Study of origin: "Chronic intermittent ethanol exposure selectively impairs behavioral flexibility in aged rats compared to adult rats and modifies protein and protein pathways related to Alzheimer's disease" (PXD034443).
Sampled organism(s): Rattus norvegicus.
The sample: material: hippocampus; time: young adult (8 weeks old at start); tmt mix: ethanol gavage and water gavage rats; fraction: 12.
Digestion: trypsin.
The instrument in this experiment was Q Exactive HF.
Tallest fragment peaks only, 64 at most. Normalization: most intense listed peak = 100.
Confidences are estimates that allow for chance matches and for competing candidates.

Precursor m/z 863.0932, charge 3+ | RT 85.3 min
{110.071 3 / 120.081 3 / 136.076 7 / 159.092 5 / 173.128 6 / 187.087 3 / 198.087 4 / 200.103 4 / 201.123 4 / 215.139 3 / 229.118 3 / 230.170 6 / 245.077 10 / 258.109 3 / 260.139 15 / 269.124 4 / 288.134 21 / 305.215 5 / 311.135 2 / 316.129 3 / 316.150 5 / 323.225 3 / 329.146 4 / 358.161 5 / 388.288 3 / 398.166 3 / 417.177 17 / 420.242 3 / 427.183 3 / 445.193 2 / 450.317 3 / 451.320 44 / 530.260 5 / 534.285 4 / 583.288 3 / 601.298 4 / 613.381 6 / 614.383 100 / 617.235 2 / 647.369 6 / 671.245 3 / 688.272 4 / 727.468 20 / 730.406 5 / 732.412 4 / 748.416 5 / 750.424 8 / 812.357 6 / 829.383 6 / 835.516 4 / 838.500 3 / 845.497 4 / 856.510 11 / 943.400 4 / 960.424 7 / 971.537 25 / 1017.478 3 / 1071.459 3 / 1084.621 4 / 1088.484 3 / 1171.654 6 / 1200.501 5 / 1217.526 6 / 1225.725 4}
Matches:
1) TWELANNMQEAQSIDEIYK[TMTpro] | 99%
Modified residues: a TMTpro tag on K19; Formula: C107[13C]7H176N26[15N]2O38S; Calculated monoisotopic mass: 2586.2597 Da; Error: -0.7 ppm; Explained intensity: 79%; Backbone bonds with an ion: 15 of 18; Precursor neutral mass: 2586.258 Da
Ion assignments:
mz,ion
451.320,y1
614.383,y2
727.468,y3
856.510,y4
971.537,y5
1084.621,y6
1171.654,y7
288.134,b2
417.177,b3
530.260,b4
601.298,b5
829.383,b7
960.424,b8
1088.484,b9
1217.526,b10
838.500,y4-H2O
420.242,y4-NH3 2+
583.288,b5-H2O
812.357,b7-NH3
943.400,b8-NH3
1071.459,b9-NH3
1200.501,b10-NH3
260.139,a2
173.128,internal-SI-CO
200.103,internal-AQ
201.123,internal-SI
229.118,internal-ID
245.077,internal-DE
258.109,internal-QE
311.135,internal-QEA-H2O
316.129,internal-WE
316.150,internal-SID
329.146,internal-QEA
358.161,internal-IDE
445.193,internal-SIDE
136.076,imm Y
159.092,imm W
305.215,cleaved tag